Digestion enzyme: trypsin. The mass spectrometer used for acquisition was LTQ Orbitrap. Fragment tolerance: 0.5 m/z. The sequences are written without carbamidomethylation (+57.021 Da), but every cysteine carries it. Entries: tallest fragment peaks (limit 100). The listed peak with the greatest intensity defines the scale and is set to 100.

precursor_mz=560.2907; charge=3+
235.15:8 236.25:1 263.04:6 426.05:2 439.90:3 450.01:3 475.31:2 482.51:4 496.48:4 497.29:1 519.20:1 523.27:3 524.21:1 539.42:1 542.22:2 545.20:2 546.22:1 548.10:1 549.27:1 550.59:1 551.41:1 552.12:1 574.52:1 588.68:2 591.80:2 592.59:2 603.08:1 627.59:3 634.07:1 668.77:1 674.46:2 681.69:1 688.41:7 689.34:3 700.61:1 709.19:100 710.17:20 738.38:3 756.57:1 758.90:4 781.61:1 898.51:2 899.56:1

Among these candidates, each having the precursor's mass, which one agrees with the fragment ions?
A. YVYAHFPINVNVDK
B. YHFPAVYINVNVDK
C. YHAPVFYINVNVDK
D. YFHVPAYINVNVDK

Best fit: A
Match counts for b and y ions: 18 for A, 10 for B, 10 for C and 9 for D.

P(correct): 0.99
Fragment ions: 235.15 is a2, 263.04 is b2, 439.90 is b7++, 450.01 is y8++, 496.48 is b8++, 523.27 is y9++, 627.59 is y11++, 688.41 is y6, 689.34 is y6 13C, 709.19 is y12++